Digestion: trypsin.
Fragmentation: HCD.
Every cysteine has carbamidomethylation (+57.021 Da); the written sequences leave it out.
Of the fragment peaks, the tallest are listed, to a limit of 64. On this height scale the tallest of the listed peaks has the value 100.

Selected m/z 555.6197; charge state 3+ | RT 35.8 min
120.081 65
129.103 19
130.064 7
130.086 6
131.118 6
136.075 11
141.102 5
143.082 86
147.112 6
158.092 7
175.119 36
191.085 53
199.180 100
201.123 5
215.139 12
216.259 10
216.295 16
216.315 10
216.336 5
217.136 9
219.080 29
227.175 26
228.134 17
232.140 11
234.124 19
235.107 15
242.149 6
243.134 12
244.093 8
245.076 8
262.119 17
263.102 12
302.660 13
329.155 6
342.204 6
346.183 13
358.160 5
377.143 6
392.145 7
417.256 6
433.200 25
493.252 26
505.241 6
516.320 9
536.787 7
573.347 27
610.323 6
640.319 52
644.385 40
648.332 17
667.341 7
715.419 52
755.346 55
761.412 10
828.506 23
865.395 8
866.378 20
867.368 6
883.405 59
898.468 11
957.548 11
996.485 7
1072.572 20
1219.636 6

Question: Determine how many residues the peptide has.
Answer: Residues: 15.

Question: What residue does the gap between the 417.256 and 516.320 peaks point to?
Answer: A gap of 99.064 fits valine (V), residue mass 99.068.

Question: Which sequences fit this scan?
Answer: SMINFDELAAGVNKR
ID confidence: confident

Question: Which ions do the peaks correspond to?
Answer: 120.081 is immonium F, 158.092 is y1-NH3+, 175.119 is y1+, 191.085 is a2+, 219.080 is b2+, 228.134 is int. AGV, 358.160 is int. DEL, 377.143 is int. NFD, 392.145 is int. FDE, 417.256 is y3+, 516.320 is y4+, 536.787 is y10++, 573.347 is y5+, 610.323 is y11++, 644.385 is y6+, 667.341 is y12++, 715.419 is y7+, 828.506 is y8+, 957.548 is y9+, 1072.572 is y10+, 1219.636 is y11+
Another precursor seems to contribute: LLQDFFNGR, 2+, precursor 555.29. Ions: 227.175 is b2+, 232.140 is y2+, 346.183 is y3+, 493.252 is y4+, 640.319 is y5+, 755.346 is y6+, 883.405 is y7+, 996.485 is y8+